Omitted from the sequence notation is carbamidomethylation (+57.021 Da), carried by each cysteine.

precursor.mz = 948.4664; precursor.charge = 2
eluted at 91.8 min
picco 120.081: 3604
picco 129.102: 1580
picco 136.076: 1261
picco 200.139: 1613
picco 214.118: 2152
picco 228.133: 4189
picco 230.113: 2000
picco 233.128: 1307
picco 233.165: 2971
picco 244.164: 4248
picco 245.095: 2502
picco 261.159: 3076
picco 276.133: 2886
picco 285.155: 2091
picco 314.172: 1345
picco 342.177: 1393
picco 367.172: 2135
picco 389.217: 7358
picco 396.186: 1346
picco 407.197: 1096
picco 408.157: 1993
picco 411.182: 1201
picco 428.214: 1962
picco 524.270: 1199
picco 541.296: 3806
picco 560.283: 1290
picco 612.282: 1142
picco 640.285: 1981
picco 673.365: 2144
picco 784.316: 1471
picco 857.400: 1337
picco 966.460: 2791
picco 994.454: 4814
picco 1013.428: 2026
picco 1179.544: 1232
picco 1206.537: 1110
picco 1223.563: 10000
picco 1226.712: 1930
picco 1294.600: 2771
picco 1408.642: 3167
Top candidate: IFQVNAPINCVCLHPN
Estimated confidence: 0.99
Calculated mass: 1894.9182 Da | Mass error: +0.0 ppm | Share of listed intensity explained: 61% | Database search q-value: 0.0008 | Neutral mass: 1894.918 Da | Residues the ladder does not order: I1-F2, P7-I8, N9-V11, C12-L13, P15-N16
Assigned peaks: 120.081 [Imm-F] | 200.139 [internal QV-CO] | 214.118 [internal VN] | 228.133 [internal QV] | 230.113 [y2] | 233.165 [a2] | 261.159 [b2] | 276.133 [internal FQ] | 285.155 [internal VNA] | 342.177 [internal QVN] | 367.172 [y3] | 389.217 [b3] | 411.182 [internal CLH] | 612.282 [y10^2] | 640.285 [y5] | 673.365 [b6] | 1013.428 [y8] | 1206.537 [y10-NH3] | 1223.563 [y10] | 1294.600 [y11] | 1408.642 [y12]

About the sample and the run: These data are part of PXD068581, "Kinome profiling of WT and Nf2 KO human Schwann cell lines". The biological material was derived from Homo sapiens. The sample: strain: hTERT ipn02.3 2lambda Schwann cell line; material: cultured Schwann cells; genotype: NF2 knockout; clone: NF2 knockout clone 3; medium: DMEM with 10% fetal bovine serum; extract: multiplexed kinase inhibitor bead (MIB) enrichment. Enzymatic digestion was performed using trypsin. MS2 spectra: HCD, acquired on Q Exactive HF.